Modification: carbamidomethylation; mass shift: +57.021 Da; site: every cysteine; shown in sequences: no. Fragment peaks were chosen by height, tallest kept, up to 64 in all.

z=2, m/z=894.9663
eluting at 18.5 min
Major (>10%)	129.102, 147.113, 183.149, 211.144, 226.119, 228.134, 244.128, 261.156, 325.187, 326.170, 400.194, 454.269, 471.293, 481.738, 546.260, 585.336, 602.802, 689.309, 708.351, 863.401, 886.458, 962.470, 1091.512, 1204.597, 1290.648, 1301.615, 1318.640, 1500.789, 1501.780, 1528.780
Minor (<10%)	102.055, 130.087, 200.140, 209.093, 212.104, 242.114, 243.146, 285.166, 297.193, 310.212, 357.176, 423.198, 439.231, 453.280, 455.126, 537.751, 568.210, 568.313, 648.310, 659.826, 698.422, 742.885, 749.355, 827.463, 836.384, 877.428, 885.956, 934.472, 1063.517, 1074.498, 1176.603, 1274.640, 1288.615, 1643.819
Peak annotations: immonium E at 102.055; y1-H2O at 129.102; y1-NH3 at 130.087; y1 at 147.113; internal PI-CO at 183.149; internal IN-CO at 200.140; internal PI at 211.144; internal NP at 212.104; internal IN at 228.134; y2-H2O at 243.146; y2-NH3 at 244.128; y2 at 261.156; b2 at 285.166; internal INP at 325.187; internal EIN at 357.176; b3 at 400.194; b7-H2O^2 at 423.198; internal NPIN at 439.231; y4-H2O at 453.280; y4-NH3 at 454.269; y4 at 471.293; b8^2 at 481.738; b9-NH3^2 at 537.751; b9^2 at 546.260; y5-NH3 at 568.313; y5 at 585.336; b10^2 at 602.802; b5 at 648.310; b11^2 at 659.826; y6 at 698.422; b12^2 at 708.351; b6 at 749.355; y7 at 827.463; b7 at 863.401; precursor-H2O^2 at 885.956; precursor-NH3^2 at 886.458; a8 at 934.472; b8 at 962.470; a9 at 1063.517; b9 at 1091.512; a10 at 1176.603; b10 at 1204.597; a11 at 1290.648; b11-NH3 at 1301.615; b11 at 1318.640; a13 at 1500.789; b13 at 1528.780
Best hit: RQDFTTNVEINPINK, probability 99%
Calculated mass: 1787.9166 Da; Precursor error: +0.8 ppm; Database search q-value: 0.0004; Protein's organism: Saccharomyces cerevisiae; Order not shown by the fragments: R1-Q2, F4-T5

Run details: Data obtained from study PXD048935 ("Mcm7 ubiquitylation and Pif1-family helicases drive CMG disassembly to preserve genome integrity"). Source organism: Saccharomyces cerevisiae. Sample conditions: strain: W303 background; material: cell extract immunoprecipitate; time: mid S-phase; extract: IgG immunoprecipitation, gel lane cut into 40 slices. Proteolysis was carried out with trypsin. MS instrument: Orbitrap Exploris 480.